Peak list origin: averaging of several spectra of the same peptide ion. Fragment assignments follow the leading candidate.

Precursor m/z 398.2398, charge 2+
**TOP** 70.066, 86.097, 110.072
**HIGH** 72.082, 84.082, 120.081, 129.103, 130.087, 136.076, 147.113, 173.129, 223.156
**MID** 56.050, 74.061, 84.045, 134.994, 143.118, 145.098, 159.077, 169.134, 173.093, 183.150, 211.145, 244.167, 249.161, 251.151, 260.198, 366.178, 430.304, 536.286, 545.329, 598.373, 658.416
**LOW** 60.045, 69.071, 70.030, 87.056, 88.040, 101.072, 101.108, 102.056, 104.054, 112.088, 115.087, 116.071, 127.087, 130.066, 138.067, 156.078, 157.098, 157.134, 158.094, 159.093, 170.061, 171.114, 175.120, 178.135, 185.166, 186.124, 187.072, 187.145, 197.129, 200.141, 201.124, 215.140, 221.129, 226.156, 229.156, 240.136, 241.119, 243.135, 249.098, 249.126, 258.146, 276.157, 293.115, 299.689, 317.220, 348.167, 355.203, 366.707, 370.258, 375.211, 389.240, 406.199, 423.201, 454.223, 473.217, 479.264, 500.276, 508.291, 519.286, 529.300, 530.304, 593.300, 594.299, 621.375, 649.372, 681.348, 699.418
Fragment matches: {"y1+ +K": 147.113, "y2+ +L": 260.198, "y4+ +GL": 430.304, "y5+ +D": 545.329, "y6+ +I": 658.416, "b2+ +HI": 251.151, "b3+ +D": 366.178, "b4+ +G": 423.201, "b5+ +L": 536.286, "b6+ +L": 649.372, "y1-H2O+": 129.103, "y1-NH3+": 130.087, "b3-H2O+": 348.167, "a2+": 223.156, "a5+": 508.291, "a6+": 621.375, "prec-H2O++": 389.240, "immonium K-NH3": 84.082, "immonium L/I": 86.097, "immonium D": 88.040, "immonium K": 101.108, "immonium H": 110.072}
Rank 1: HIDGLLK
P(correct): 99%
Mods: none; Elemental formula: C36H62N10O10; Calculated mass: 794.4650 Da; Bonds covered: 6 of 6; Organism: Escherichia coli

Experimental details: Species sampled: Escherichia coli. How were the ions fragmented? By HCD.